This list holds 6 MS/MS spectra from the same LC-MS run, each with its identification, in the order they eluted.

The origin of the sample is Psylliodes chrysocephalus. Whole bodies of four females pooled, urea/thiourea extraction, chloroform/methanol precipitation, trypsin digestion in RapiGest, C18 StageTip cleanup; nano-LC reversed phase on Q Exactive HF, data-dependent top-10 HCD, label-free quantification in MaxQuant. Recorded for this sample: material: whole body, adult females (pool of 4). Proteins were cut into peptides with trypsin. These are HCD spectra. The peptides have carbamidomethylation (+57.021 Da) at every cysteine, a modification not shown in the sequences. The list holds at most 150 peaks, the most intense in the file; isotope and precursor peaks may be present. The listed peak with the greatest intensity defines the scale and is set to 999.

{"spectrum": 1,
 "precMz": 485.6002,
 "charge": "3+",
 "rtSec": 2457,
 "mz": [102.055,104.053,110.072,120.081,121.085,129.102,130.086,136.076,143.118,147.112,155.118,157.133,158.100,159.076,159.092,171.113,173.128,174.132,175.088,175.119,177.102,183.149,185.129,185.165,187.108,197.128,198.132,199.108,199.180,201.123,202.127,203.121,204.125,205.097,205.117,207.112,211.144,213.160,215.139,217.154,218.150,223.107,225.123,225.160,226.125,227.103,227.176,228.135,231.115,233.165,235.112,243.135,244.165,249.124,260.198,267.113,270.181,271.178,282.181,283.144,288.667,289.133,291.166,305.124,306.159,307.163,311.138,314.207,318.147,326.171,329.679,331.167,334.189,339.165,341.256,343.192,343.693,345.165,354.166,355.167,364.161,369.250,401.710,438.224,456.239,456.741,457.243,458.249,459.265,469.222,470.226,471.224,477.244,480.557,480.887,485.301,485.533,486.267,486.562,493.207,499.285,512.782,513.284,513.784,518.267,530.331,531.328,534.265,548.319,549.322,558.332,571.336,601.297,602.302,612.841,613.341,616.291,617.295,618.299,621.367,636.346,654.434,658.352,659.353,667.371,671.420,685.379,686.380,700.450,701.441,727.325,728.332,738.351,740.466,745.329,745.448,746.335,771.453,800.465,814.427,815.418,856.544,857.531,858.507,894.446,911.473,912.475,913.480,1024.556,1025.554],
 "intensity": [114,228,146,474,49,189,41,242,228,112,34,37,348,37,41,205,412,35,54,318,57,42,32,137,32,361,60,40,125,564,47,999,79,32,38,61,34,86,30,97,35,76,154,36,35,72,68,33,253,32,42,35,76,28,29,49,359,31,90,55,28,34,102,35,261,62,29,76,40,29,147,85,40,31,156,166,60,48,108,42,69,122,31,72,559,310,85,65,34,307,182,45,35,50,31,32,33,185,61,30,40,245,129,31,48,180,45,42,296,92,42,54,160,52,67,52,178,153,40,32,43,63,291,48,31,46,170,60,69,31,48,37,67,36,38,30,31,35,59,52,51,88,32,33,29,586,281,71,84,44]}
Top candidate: MVSILPEHPYIR (very strong)
Source protein: Firefly luciferase (PSYICH_LOCUS1123, A0A9P0G7H3); Measured neutral mass: 1453.779 Da
Fragment annotation: 102.055 (immonium E), 104.053 (immonium M), 110.072 (immonium H), 136.076 (immonium Y), 175.119 (y1), 203.121 (a2), 204.125 (a2 iso1), 231.115 (b2), 271.178 (y2-17), 314.207 (int. SIL), 318.147 (b3), 343.192 (y5^2+), 343.693 (y5^2+ iso1), 364.161 (int. PEH), 456.239 (y7^2+), 456.741 (y7^2+ iso1), 457.243 (y7^2+ iso2), 477.244 (int. LPEH), 512.782 (y8^2+), 513.284 (y8^2+ iso1), 513.784 (y8^2+ iso2), 548.319 (y4), 549.322 (y4 iso1), 612.841 (y10^2+), 613.341 (y10^2+ iso1), 685.379 (y5), 686.380 (y5 iso1), 814.427 (y6), 894.446 (y7-17), 911.473 (y7), 912.475 (y7 iso1), 913.480 (y7 iso2), 1024.556 (y8), 1025.554 (y8 iso1)

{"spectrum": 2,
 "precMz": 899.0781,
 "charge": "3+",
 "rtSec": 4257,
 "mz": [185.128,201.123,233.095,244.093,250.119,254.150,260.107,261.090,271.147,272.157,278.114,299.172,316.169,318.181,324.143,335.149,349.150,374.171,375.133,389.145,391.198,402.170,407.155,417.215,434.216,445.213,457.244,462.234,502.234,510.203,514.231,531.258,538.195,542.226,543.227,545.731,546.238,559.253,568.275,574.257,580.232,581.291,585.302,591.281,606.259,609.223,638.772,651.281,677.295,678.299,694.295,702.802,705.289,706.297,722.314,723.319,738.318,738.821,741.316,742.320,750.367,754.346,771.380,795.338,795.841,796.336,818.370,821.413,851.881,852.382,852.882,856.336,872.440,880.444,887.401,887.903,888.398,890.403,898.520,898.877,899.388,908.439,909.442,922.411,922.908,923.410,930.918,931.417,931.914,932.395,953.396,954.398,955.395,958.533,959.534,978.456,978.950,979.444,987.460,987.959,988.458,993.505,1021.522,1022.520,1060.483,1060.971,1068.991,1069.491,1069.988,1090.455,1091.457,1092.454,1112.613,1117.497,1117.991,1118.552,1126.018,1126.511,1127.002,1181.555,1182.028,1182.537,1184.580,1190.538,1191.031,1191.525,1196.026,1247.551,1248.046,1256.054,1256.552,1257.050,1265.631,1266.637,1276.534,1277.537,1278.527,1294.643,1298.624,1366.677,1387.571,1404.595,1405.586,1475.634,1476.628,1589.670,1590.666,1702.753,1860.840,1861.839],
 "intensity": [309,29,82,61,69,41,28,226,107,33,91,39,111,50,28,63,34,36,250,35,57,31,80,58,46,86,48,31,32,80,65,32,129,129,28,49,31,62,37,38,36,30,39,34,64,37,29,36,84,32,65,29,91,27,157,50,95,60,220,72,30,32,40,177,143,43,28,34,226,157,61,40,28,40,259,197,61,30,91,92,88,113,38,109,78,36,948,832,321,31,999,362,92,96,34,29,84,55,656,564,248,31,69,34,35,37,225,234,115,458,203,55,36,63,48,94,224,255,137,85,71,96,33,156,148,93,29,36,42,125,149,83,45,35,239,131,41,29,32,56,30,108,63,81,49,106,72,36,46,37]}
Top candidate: AIMENYISALNAQWHPDCFVCR (very strong)
Source protein: LIM zinc-binding domain-containing protein (PSYICH_LOCUS10856, A0A9P0GD05); Measured neutral mass: 2694.212 Da
Fragment annotation: 185.128 (b2), 201.123 (int. IS), 233.095 (int. ME-28), 244.093 (int. EN), 250.119 (int. NY-28), 260.107 (int. VC), 261.090 (int. ME), 278.114 (int. NY), 299.172 (int. ALN), 316.169 (b3), 324.143 (int. WH), 335.149 (y2), 374.171 (int. IME), 375.133 (int. MEN), 389.145 (int. ENY-18), 391.198 (int. NYI), 407.155 (int. ENY), 417.215 (a4), 434.216 (y3), 445.213 (b4), 531.258 (a5), 538.195 (int. MENY), 542.226 (b5-17), 543.227 (b5-17 iso1), 545.731 (y8^2+), 546.238 (y8^2+ iso1), 559.253 (b5), 581.291 (y4), 638.772 (y9^2+), 694.295 (y10-17^2+), 702.802 (y10^2+), 705.289 (b6-17), 706.297 (b6-17 iso1), 722.314 (b6), 723.319 (b6 iso1), 738.318 (y11^2+), 738.821 (y11^2+ iso1), 741.316 (y5), 742.320 (y5 iso1), 795.338 (y12^2+), 795.841 (y12^2+ iso1), 796.336 (y12^2+ iso2), 818.370 (b7-17), 851.881 (y13^2+), 852.382 (y13^2+ iso1), 852.882 (y13^2+ iso2), 856.336 (y6), 887.401 (y14^2+), 887.903 (y14^2+ iso1), 888.398 (y14^2+ iso2), 922.411 (y15-17^2+), 922.908 (y15-17^2+ iso1), 923.410 (y15-17^2+ iso2), 930.918 (y15^2+), 931.417 (y15^2+ iso1), 931.914 (y15^2+ iso2), 953.396 (y7), 954.398 (y7 iso1), 955.395 (y7 iso2), 978.456 (y16-18^2+), 978.950 (y16-17^2+), 979.444 (y16-17^2+ iso1), 987.460 (y16^2+), 987.959 (y16^2+ iso1), 988.458 (y16^2+ iso2), 1060.483 (y17-17^2+), 1068.991 (y17^2+), 1069.491 (y17^2+ iso1), 1069.988 (y17^2+ iso2), 1090.455 (y8), 1091.457 (y8 iso1), 1092.454 (y8 iso2), 1117.497 (y18-17^2+), 1117.991 (y18-17^2+ iso1), 1126.018 (y18^2+), 1126.511 (y18^2+ iso1), 1182.028 (y19-17^2+), 1182.537 (y19-17^2+ iso1), 1190.538 (y19^2+), 1191.031 (y19^2+ iso1), 1191.525 (y19^2+ iso2), 1247.551 (y20-17^2+), 1248.046 (y20-17^2+ iso1), 1256.054 (y20^2+), 1256.552 (y20^2+ iso1), 1257.050 (y20^2+ iso2), 1276.534 (y9), 1277.537 (y9 iso1), 1387.571 (y10-17), 1404.595 (y10), 1475.634 (y11), 1476.628 (y11 iso1), 1589.670 (y12), 1590.666 (y12 iso1), 1702.753 (y13), 1860.840 (y15), 1861.839 (y15 iso1)

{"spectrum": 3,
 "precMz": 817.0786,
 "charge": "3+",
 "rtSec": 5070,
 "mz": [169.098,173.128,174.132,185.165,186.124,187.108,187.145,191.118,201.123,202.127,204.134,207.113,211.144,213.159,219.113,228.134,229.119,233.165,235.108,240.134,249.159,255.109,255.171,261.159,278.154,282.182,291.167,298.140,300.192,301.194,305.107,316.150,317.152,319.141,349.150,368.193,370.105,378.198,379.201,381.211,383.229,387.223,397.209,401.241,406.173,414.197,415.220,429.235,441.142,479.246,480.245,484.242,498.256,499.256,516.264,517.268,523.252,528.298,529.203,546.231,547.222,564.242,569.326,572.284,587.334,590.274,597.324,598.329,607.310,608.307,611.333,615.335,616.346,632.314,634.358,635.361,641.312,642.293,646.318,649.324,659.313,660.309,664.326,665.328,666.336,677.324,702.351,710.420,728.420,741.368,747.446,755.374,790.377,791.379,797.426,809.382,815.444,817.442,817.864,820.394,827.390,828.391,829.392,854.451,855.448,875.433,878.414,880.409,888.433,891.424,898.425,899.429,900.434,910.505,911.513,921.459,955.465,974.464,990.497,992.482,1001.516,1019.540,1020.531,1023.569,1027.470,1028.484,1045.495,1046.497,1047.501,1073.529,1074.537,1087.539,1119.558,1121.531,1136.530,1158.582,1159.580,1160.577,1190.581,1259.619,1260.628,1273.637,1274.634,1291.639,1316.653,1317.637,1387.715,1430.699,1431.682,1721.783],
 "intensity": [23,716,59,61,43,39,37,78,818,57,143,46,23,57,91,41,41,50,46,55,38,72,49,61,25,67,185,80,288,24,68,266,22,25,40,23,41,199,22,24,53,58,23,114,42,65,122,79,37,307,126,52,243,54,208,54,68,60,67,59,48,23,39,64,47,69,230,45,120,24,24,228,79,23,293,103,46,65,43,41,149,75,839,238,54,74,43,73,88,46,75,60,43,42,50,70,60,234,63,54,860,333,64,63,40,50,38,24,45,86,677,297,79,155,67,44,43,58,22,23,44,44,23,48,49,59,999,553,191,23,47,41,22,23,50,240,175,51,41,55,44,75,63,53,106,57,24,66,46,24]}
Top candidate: SIVTDVLSGFNGTIFAYGQTSSGK (very strong)
Source protein: Kinesin-like protein (PSYICH_LOCUS12063, A0A9P0D776); Measured neutral mass: 2448.214 Da
Fragment annotation: 173.128 (a2), 174.132 (a2 iso1), 185.165 (int. IV-28), 186.124 (y2-18), 187.108 (y2-17), 191.118 (int. FA-28), 201.123 (b2), 202.127 (b2 iso1), 204.134 (y2), 207.113 (int. AY-28), 213.159 (int. IV), 219.113 (int. FA), 233.165 (int. IF-28), 235.108 (int. AY), 261.159 (int. IF), 282.182 (b3-18), 291.167 (y3), 298.140 (int. VTD-18), 300.192 (b3), 301.194 (b3 iso1), 316.150 (int. VTD), 317.152 (int. VTD iso1), 319.141 (int. GFN), 349.150 (int. YGQ), 378.198 (y4), 379.201 (y4 iso1), 383.229 (b4-18), 401.241 (b4), 406.173 (int. SGFN), 414.197 (y8^2+), 415.220 (int. VTDV), 429.235 (int. IVTD), 479.246 (y5), 498.256 (b5-18), 499.256 (b5-18 iso1), 516.264 (b5), 517.268 (b5 iso1), 523.252 (y10^2+), 590.274 (y6-17), 597.324 (b6-18), 598.329 (b6-18 iso1), 607.310 (y6), 615.335 (b6), 646.318 (y7-18), 664.326 (y7), 665.328 (y7 iso1), 666.336 (y7 iso2), 728.420 (b7), 809.382 (y8-18), 815.444 (b8), 827.390 (y8), 828.391 (y8 iso1), 829.392 (y8 iso2), 880.409 (y9-18), 898.425 (y9), 899.429 (y9 iso1), 900.434 (y9 iso2), 1019.540 (b10), 1045.495 (y10), 1046.497 (y10 iso1), 1047.501 (y10 iso2), 1158.582 (y11), 1159.580 (y11 iso1), 1160.577 (y11 iso2), 1259.619 (y12), 1260.628 (y12 iso1), 1273.637 (b13-18), 1274.634 (b13-18 iso1), 1316.653 (y13), 1387.715 (b14-17), 1430.699 (y14)

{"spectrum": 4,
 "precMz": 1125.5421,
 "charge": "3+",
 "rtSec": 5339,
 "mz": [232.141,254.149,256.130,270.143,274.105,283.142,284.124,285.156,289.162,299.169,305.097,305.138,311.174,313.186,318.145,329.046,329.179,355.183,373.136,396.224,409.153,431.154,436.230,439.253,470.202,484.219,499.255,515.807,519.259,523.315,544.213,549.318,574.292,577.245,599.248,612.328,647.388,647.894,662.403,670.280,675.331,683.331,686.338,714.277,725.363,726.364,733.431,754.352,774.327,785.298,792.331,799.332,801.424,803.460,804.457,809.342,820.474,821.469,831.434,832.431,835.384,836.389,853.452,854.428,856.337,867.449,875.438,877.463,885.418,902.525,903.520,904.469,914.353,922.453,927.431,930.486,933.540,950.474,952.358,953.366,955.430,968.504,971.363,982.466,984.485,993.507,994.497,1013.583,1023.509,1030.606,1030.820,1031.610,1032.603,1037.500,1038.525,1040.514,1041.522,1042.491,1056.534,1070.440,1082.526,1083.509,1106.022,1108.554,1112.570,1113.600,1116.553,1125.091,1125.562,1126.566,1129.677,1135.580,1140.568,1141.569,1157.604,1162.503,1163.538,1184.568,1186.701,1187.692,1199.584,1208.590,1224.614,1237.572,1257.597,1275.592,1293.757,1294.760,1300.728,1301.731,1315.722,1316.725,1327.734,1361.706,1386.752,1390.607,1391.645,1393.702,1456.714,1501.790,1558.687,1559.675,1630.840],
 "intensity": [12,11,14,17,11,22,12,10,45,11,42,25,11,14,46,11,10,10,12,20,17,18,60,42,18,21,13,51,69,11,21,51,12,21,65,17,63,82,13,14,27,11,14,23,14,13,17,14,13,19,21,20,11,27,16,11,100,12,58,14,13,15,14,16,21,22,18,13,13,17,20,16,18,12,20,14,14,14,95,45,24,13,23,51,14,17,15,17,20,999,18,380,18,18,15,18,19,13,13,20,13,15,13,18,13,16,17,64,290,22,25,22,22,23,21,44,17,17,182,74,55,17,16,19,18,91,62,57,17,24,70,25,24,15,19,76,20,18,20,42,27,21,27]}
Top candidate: FCTPASQCPIIDPAWEDAEGVPISAILFGGR (very strong)
Source protein: Phosphoenolpyruvate carboxykinase [GTP] (PSYICH_LOCUS2945, A0A9P0G9B7); Measured neutral mass: 3373.604 Da
Fragment annotation: 232.141 (y2), 254.149 (int. GVP), 256.130 (int. PAS), 270.143 (int. TPA), 284.124 (int. DPA), 289.162 (y3), 373.136 (int. DAEG), 409.153 (b3), 431.154 (int. WED), 436.230 (y4), 439.253 (int. PIID), 470.202 (int. DPAW), 484.219 (int. PAWE), 515.807 (y10^2+), 549.318 (y5), 577.245 (b5), 599.248 (int. PAWED), 662.403 (y6), 670.280 (int. PAWEDA), 733.431 (y7), 774.327 (b7-18), 792.331 (b7), 820.474 (y8), 933.540 (y9), 952.358 (b8), 953.366 (b8 iso1), 984.485 (y19-17^2+), 1013.583 (y10-17), 1030.606 (y10), 1031.610 (y10 iso1), 1041.522 (y20-18^2+), 1129.677 (y11), 1162.503 (b10), 1186.701 (y12), 1257.597 (b11-18), 1275.592 (b11), 1315.722 (y13), 1316.725 (y13 iso1), 1386.752 (y14), 1390.607 (b12), 1501.790 (y15), 1558.687 (b14), 1630.840 (y16)

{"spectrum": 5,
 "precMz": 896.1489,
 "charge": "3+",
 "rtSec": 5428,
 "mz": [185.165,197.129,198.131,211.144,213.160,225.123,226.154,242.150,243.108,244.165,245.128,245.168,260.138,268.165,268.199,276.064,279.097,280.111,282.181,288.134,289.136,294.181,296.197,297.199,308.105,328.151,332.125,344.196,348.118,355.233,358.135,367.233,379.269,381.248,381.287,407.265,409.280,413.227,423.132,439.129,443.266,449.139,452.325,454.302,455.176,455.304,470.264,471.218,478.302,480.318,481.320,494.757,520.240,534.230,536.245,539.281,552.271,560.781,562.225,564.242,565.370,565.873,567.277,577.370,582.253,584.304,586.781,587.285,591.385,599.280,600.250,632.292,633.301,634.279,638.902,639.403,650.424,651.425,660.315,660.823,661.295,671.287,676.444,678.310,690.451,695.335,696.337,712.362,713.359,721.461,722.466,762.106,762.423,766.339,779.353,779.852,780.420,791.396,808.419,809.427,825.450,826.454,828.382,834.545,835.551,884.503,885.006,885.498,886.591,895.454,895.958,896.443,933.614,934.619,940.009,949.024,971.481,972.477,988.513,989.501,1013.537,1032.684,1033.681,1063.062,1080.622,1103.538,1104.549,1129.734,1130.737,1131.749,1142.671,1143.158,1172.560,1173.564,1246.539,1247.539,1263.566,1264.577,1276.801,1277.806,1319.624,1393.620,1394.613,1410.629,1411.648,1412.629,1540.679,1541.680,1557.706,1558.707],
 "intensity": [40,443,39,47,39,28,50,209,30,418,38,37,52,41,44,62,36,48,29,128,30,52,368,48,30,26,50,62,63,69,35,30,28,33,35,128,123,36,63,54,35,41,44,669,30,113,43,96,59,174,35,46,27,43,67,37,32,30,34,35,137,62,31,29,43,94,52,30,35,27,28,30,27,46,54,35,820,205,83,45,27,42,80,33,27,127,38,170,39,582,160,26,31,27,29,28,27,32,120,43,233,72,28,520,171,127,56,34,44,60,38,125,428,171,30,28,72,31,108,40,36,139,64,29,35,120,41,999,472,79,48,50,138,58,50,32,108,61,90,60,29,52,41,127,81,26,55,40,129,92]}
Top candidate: LQIDNQLYDCFFPVVLAPVPLPK (very strong)
Source protein: Vacuolar protein sorting-associated protein (PSYICH_LOCUS2073, A0A9P0CGT8); Measured neutral mass: 2685.425 Da
Fragment annotation: 185.165 (int. VL-28), 197.129 (int. PV), 198.131 (int. PV iso1), 211.144 (int. PL), 213.160 (int. VL), 225.123 (b2-17), 226.154 (y2-18), 242.150 (b2), 243.108 (int. NQ), 244.165 (y2), 245.128 (int. FP), 245.168 (y2 iso1), 268.165 (int. APV), 276.064 (int. DC), 279.097 (int. YD), 280.111 (int. CF-28), 282.181 (int. LAP), 294.181 (int. PVP), 296.197 (int. PVV), 297.199 (int. PVV iso1), 308.105 (int. CF), 344.196 (int. FPV), 355.233 (b3), 358.135 (int. DNQ), 381.248 (int. VLAP), 407.265 (int. PVPL), 409.280 (int. PVVL), 423.132 (int. DCF), 439.129 (int. YDC), 443.266 (int. FPVV), 454.302 (y4), 455.176 (int. CFF), 455.304 (y4 iso1), 470.264 (b4), 471.218 (int. QIDN), 480.318 (int. PVVLA), 481.320 (int. PVVLA iso1), 520.240 (int. QLYD), 565.370 (y11^2+), 565.873 (y11^2+ iso1), 567.277 (b5-17), 577.370 (int. PVVLAP), 584.304 (b5), 638.902 (y12^2+), 639.403 (y12^2+ iso1), 650.424 (y6), 651.425 (y6 iso1), 695.335 (b6-17), 696.337 (b6-17 iso1), 712.362 (b6), 713.359 (b6 iso1), 721.461 (y7), 722.466 (y7 iso1), 808.419 (b7-17), 809.427 (b7-17 iso1), 825.450 (b7), 826.454 (b7 iso1), 834.545 (y8), 835.551 (y8 iso1), 933.614 (y9), 934.619 (y9 iso1), 971.481 (b8-17), 972.477 (b8-17 iso1), 988.513 (b8), 1032.684 (y10), 1033.681 (y10 iso1), 1103.538 (b9), 1104.549 (b9 iso1), 1129.734 (y11), 1130.737 (y11 iso1), 1131.749 (y11 iso2), 1246.539 (b10-17), 1247.539 (b10-17 iso1), 1263.566 (b10), 1264.577 (b10 iso1), 1276.801 (y12), 1277.806 (y12 iso1), 1393.620 (b11-17), 1394.613 (b11-17 iso1), 1410.629 (b11), 1540.679 (b12-17), 1541.680 (b12-17 iso1), 1557.706 (b12), 1558.707 (b12 iso1)

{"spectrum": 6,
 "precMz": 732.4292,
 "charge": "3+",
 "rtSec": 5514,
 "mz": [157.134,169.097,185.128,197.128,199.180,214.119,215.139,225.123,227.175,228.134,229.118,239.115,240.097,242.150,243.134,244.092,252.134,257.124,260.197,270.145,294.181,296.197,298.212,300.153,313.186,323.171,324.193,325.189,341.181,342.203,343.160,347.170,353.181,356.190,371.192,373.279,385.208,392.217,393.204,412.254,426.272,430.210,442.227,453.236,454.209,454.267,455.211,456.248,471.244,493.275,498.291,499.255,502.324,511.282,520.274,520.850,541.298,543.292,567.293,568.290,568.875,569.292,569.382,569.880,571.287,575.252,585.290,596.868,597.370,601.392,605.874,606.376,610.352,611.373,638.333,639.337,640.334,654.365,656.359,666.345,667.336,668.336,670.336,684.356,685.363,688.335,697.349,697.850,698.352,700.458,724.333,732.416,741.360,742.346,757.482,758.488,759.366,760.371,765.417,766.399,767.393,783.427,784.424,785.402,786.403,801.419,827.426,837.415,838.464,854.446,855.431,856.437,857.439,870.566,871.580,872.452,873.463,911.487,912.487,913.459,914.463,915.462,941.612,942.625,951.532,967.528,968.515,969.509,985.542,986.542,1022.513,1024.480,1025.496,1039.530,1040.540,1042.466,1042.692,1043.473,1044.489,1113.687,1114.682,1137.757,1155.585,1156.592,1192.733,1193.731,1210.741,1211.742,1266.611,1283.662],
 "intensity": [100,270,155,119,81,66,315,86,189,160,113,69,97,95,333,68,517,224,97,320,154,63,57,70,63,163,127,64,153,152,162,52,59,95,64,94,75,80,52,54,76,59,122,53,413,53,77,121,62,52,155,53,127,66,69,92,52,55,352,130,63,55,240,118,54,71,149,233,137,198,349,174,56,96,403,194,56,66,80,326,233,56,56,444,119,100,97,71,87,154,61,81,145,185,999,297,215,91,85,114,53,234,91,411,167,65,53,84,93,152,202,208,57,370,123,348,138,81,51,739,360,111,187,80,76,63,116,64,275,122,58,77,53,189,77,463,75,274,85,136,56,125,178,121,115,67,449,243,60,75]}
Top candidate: LALNMDTLIPATALGVVELIK (very strong)
Source protein: methenyltetrahydrofolate cyclohydrolase (PSYICH_LOCUS10215, A0A9P0GE35); Measured neutral mass: 2194.266 Da
Fragment annotation: 157.134 (a2), 185.128 (b2), 242.150 (int. ALG), 252.134 (int. PAT-18), 260.197 (y2), 270.145 (int. PAT), 298.212 (b3), 324.193 (int. VEL-18), 341.181 (int. PATA), 342.203 (int. VEL), 373.279 (y3), 385.208 (int. GVVE), 412.254 (b4), 430.210 (int. ALNM), 454.267 (int. PATAL), 502.324 (y4), 543.292 (b5), 596.868 (y12-18^2+), 597.370 (y12-18^2+ iso1), 601.392 (y5), 605.874 (y12^2+), 606.376 (y12^2+ iso1), 700.458 (y6), 741.360 (b7-18), 742.346 (b7-17), 757.482 (y7), 758.488 (y7 iso1), 759.366 (b7), 760.371 (b7 iso1), 854.446 (b8-18), 855.431 (b8-17), 856.437 (b8-17 iso1), 857.439 (b8-17 iso2), 870.566 (y8), 872.452 (b8), 873.463 (b8 iso1), 941.612 (y9), 967.528 (b9-18), 968.515 (b9-17), 985.542 (b9), 986.542 (b9 iso1), 1113.687 (y11), 1114.682 (y11 iso1), 1192.733 (y12-18), 1193.731 (y12-18 iso1), 1210.741 (y12), 1211.742 (y12 iso1)